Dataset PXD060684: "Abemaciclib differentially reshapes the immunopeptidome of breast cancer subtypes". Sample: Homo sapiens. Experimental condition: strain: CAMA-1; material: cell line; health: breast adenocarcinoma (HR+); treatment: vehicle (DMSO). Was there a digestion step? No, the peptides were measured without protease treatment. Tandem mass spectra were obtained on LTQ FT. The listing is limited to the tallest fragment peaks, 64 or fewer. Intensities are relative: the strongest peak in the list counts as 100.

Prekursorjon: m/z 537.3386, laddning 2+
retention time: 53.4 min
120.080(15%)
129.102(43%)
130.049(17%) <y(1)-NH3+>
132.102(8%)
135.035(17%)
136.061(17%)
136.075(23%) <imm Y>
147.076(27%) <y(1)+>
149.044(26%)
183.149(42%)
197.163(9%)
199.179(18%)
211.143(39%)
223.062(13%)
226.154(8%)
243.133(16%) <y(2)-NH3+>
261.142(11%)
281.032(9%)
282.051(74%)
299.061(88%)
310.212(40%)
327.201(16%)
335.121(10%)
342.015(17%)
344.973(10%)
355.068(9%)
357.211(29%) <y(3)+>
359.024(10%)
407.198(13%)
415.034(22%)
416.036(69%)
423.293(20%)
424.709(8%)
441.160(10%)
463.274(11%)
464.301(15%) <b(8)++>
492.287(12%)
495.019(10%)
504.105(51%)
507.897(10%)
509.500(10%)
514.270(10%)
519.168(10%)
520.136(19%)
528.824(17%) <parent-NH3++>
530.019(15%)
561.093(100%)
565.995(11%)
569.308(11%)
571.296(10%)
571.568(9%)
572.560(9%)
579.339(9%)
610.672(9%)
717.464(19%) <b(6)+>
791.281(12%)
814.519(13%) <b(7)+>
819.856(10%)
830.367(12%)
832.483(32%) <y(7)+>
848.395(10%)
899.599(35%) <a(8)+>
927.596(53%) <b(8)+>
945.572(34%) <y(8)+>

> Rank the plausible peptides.
KIAKYIPIQ
Chance of being right: 0.99

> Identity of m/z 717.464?
At m/z 717.464 the ion is b(6)+, which denotes the first 6 residues (KIAKYI), charge 1+.

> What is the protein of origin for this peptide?
Kappa-casein (CSN3, P02668, Bos taurus), residues 42 to 50.